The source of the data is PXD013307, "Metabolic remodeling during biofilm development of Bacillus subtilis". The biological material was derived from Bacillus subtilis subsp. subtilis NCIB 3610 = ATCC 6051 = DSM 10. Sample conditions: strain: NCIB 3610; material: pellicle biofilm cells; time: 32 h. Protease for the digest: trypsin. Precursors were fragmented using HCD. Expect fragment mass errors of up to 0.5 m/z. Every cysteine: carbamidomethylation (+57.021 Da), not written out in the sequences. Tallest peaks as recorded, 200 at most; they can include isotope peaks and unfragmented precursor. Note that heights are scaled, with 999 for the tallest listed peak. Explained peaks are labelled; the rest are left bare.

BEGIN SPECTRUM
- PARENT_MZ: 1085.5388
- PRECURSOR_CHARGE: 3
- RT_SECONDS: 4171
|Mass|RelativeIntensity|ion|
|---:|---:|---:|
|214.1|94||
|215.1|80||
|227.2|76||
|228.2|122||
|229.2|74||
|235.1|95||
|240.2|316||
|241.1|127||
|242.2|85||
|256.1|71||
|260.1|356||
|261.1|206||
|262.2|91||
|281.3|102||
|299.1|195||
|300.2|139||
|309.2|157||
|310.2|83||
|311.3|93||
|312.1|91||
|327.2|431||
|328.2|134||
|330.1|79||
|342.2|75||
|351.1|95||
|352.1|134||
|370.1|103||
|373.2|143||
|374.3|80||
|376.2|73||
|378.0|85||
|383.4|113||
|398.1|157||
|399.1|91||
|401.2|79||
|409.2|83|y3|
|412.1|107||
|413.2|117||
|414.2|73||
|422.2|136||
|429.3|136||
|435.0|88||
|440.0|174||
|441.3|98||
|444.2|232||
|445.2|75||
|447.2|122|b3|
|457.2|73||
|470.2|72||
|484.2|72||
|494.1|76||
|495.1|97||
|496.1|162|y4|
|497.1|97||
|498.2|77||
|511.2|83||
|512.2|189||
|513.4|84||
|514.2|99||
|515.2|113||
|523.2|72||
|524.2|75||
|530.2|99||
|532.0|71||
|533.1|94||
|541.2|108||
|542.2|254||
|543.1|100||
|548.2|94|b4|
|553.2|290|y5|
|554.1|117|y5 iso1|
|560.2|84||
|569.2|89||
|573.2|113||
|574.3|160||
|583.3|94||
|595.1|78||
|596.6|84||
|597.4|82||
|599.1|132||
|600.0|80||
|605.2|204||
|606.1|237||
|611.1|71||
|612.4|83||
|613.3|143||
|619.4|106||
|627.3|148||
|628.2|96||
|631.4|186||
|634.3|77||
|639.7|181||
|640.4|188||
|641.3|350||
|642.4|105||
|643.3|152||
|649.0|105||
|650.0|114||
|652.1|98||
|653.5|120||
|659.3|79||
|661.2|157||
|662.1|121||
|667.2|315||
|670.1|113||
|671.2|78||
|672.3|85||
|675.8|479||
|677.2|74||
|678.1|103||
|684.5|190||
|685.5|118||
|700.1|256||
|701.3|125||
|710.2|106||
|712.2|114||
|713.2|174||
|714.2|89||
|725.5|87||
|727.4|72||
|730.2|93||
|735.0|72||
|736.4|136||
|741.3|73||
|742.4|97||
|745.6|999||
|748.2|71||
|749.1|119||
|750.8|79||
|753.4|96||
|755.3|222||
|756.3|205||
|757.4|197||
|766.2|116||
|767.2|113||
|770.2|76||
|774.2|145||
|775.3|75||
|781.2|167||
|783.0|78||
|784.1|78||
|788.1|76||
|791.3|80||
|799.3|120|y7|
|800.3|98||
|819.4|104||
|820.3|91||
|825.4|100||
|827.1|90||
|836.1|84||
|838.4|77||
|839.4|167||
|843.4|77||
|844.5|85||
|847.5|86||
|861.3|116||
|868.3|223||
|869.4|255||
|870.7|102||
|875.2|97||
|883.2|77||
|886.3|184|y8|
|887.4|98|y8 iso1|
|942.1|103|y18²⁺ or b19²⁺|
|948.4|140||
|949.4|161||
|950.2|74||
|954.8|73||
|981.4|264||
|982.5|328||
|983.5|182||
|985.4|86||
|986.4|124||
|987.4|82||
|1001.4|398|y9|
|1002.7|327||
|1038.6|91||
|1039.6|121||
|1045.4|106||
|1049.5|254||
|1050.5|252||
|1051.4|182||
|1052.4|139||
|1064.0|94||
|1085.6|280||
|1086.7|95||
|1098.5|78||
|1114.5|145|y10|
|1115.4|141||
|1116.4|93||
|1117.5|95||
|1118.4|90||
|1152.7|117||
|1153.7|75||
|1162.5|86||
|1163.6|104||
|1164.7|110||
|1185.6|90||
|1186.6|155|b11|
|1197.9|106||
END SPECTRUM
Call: LFWTLLSPNGGGEPTGALAEEIN[+0.9840]SVFGSFDK (0.90)
PTMs: deamidation on N23
Monoisotopic mass: 3253.5819 Da
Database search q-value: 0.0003
Protein's organism: Bacillus subtilis